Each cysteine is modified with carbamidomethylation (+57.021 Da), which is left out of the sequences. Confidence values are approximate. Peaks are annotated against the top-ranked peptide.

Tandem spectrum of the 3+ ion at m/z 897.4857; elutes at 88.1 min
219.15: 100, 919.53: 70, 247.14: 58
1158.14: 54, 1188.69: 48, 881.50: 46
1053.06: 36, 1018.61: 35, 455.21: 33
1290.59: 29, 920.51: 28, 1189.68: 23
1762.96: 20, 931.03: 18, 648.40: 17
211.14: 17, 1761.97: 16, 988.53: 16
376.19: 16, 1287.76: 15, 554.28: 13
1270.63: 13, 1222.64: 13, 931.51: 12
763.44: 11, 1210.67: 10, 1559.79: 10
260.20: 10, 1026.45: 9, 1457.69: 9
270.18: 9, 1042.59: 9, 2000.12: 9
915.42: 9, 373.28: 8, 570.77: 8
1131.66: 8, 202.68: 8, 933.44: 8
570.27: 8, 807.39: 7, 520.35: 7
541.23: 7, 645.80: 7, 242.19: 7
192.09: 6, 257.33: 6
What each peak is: nothing assigned
Best candidate: no peptide assigned

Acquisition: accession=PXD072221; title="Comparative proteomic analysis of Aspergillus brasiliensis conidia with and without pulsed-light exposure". Species: Aspergillus brasiliensis CBS 101740. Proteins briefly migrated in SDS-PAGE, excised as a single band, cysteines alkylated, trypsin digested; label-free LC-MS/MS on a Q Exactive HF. Experimental condition: strain: CBS 101740; material: conidia; treatment: untreated control; dose: 0 J/cm2. The protease used was trypsin. Instrument: Q Exactive HF.